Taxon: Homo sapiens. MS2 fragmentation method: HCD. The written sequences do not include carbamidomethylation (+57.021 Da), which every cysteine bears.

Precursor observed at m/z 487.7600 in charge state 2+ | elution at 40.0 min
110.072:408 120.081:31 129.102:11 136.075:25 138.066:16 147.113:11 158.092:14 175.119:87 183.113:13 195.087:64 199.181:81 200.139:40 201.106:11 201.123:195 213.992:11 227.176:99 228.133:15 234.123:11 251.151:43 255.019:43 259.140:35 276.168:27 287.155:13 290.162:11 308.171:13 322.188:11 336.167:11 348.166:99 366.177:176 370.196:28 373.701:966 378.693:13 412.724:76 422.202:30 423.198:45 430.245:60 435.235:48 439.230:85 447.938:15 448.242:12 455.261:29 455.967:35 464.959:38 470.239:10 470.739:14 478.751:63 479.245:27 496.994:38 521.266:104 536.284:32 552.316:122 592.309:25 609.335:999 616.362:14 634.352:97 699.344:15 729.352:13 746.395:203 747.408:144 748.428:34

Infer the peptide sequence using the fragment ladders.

Converting the precursor at m/z 487.7600 (2+) to neutral mass gives 973.505 Da.

From a start of water plus a proton (19.018), the y ions read from the C-terminal end:
y1 175.119: +156.101 = R
y2 276.168: +101.049 = T
y3 439.230: +163.062 = Y
y4 552.316: +113.086 = L/I
y5 609.335: +57.019 = G
y6 746.395: +137.060 = H
Whole peptide (MH+) minus the last y ion: 228.12 = a mass that would fit D + L/I, or E + V

From the N-terminus, the b series, with one proton (1.007) as its origin:
b(n) 366.177: +365.170 = a gap, left open
b(n) 423.198: +57.021 = G
b(n) 536.284: +113.086 = L/I
b(n) 699.344: +163.060 = Y
Last b ion to MH+ minus water: 257.16 = a mass that would fit R + T

The steps fix <gap 228.12>HGLYTR, where a mass stands for residues that they leave open. Leu and Ile weigh the same, so both are written L.

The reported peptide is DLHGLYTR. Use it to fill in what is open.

228.12: DL, 228.111 by calculation
Total: 973.498 Da calculated, 973.505 Da from the precursor.

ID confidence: 90%
Fragment assignments: Imm-H = 110.072 | Imm-Y = 136.075 | y1-NH3 = 158.092 | y1 = 175.119 | internal HG = 195.087 | a2 = 201.123 | internal LH = 251.151 | y2-NH3 = 259.140 | y2 = 276.168 | internal LHG = 308.171 | b3-H2O = 348.166 | b3 = 366.177 | y6^2 = 373.701 | y3-NH3 = 422.202 | b4 = 423.198 | y7^2 = 430.245 | y3 = 439.230 | p-H2O^2 = 478.751 | p-NH3^2 = 479.245 | b5 = 536.284 | y4 = 552.316 | y5-NH3 = 592.309 | y5 = 609.335 | b6 = 699.344 | y6 = 746.395